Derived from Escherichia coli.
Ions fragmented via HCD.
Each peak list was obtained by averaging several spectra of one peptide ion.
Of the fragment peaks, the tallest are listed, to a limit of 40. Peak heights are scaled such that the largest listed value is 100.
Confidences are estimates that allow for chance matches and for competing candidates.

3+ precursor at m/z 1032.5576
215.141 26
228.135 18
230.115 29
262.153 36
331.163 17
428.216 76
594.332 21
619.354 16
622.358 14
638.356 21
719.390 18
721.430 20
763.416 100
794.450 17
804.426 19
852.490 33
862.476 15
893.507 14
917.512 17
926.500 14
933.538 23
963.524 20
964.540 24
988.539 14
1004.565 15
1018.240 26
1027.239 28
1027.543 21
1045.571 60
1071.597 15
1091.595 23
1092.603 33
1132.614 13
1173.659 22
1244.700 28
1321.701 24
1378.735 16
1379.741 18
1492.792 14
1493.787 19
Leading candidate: (+42.01)-ALN(+0.98)LQDKQAIVAEVSEVAKGALSAVVADSR
Chance of being right: 0.85
Mods: acetylation on the N-terminus and deamidation on N3; Chemical formula: C133H227N37O47; Monoisotopic mass: 3094.6510 Da; Species: Escherichia coli; Order taken from the database: A1-Q8, A9-V11, A12-E13, V14-V17, S23-D28, S29-R30
Peak labels: {"262.153": "y2", "619.354": "b11^2", "719.390": "b13^2", "804.426": "y8", "917.512": "y9", "926.500": "b17^2", "988.539": "y10", "1027.543": "y11-H2O", "1045.571": "y11", "1071.597": "y22^2", "1173.659": "y12", "1244.700": "y13"}